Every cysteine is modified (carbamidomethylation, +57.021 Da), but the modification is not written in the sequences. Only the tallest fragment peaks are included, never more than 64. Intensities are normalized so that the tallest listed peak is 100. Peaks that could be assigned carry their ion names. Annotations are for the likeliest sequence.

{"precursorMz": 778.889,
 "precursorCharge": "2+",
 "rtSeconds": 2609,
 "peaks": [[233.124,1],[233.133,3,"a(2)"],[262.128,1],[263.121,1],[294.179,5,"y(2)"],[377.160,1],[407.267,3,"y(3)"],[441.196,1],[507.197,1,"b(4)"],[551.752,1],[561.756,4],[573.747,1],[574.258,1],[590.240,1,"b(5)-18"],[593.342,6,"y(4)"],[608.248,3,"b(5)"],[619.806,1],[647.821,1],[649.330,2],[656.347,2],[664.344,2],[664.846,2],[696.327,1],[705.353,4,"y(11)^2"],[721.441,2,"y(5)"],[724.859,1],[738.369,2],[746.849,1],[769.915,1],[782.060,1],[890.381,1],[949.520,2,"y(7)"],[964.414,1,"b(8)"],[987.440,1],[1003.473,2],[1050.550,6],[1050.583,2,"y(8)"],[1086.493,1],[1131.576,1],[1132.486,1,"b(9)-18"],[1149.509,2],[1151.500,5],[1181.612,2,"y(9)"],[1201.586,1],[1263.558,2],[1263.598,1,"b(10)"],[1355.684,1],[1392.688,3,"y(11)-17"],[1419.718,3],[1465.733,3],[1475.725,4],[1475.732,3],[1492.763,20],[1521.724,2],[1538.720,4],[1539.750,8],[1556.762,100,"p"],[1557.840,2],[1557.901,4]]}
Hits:
1) M(ox)LDMTNNKWIKF - highly likely
2) MLDM(ox)TNNKWIKF - less likely
Chemical formula: C70H109N17O19S2 | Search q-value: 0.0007 | Neutral mass: 1555.763 Da

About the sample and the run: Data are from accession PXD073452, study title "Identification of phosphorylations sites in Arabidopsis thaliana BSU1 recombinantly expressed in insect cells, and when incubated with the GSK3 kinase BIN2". Taxon: Arabidopsis thaliana. Proteins were cut into peptides with chymotrypsin.